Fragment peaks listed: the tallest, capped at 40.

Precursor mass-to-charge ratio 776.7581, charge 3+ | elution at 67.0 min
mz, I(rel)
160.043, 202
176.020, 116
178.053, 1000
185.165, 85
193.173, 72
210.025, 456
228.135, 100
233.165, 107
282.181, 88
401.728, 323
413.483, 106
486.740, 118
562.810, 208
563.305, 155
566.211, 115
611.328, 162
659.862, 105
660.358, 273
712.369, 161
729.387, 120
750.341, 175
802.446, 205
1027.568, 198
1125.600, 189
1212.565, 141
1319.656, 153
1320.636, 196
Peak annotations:
282.18	PLA internal
401.73	y8++
562.81	y12++
611.33	y13++
659.86	y14++
729.39	b7+
802.45	y8+
1027.57	y11+
Candidate peptides: {"EGTLTQVPLAPPPPGAPPSPAPAR(+10.01)": "90%"}
Elemental formula: C99[13C]6H168N24[15N]4O31 | Bonds covered: 6 of 23 | Taxon: Homo sapiens | Order not shown by the fragments: E1-V7, P8-A10, P14-A16, P17-R24

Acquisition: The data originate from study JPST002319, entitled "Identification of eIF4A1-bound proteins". The sample derives from Homo sapiens. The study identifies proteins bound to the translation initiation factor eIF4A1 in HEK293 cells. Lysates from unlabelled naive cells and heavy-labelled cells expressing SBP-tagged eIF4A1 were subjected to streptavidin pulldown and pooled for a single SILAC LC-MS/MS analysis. Sample conditions: strain: HEK293; material: cells; extract: streptavidin pulldown; silac mix: light naive cells vs heavy SBP-tagged eIF4A1-expressing cells. Peptides were generated by digestion with trypsin. The experiment used Q Exactive as its mass spectrometer.